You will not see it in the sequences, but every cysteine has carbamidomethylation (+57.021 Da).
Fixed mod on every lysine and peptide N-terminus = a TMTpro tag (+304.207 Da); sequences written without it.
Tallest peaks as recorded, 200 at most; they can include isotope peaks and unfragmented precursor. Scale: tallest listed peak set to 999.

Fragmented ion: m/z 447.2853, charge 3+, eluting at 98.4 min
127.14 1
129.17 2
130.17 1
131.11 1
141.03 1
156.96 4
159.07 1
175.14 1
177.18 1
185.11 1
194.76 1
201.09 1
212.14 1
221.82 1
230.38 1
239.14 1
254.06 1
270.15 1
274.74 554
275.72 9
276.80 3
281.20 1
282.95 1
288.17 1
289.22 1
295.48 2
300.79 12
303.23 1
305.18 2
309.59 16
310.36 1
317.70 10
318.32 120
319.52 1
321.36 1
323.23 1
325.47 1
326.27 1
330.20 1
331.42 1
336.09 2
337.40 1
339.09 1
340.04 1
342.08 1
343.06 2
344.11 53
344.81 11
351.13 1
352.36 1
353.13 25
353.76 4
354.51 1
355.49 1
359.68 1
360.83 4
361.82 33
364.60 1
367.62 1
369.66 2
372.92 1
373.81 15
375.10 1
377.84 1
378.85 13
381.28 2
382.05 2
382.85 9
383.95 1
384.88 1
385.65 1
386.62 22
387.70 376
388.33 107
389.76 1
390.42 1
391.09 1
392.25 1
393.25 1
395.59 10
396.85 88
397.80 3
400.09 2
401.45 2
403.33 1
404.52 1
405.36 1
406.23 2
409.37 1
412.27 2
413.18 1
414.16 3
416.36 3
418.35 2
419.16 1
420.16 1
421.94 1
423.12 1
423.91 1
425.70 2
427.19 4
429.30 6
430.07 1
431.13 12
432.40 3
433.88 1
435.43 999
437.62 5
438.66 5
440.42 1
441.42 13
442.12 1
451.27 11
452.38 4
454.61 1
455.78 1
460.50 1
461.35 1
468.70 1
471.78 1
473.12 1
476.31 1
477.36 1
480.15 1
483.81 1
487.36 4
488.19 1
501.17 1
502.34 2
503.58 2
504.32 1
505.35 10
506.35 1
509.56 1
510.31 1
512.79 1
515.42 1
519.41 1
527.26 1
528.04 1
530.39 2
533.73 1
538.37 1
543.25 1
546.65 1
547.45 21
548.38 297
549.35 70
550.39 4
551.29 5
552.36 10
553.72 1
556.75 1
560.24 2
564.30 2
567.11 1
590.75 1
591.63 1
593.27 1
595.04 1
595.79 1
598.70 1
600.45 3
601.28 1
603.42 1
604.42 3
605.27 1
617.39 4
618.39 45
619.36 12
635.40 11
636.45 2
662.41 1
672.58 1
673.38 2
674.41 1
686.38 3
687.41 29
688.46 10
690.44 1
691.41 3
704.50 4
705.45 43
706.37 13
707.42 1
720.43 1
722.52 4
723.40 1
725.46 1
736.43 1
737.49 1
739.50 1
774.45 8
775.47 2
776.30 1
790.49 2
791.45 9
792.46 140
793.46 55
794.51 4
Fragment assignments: 318.32 y3++, 361.82 y4++, 705.45 b4, 388.33 y5-H2O++, 687.41 b4-H2O, 344.11 b4-H2O++, 688.46 b4-H2O isotope, 706.37 b4 isotope
Proposed peptides:
1. ELASALK	0.85
Calculated monoisotopic mass: 1338.8368 Da | Precursor mass error: -2.0 ppm | Matched intensity: 12% | Backbone bonds with an ion: 2 of 6 | Stretches of unproven order: E1-A3, A5-K7

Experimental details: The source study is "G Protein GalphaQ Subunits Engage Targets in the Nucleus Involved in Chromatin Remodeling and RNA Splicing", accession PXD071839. Sample species: Homo sapiens. Conditions of this sample: strain: HEK293A; material: cells; extract: streptavidin pulldown of biotinylated proteins; multiplexed conditions: Galphaq(Q209L)-TurboID, Galphaq(wild type)-TurboID, TurboID-CaaX control. Proteolysis was carried out with trypsin. Run on Orbitrap Fusion, fragmented with CID. Fragment masses are of low resolution, good to about 0.5 m/z.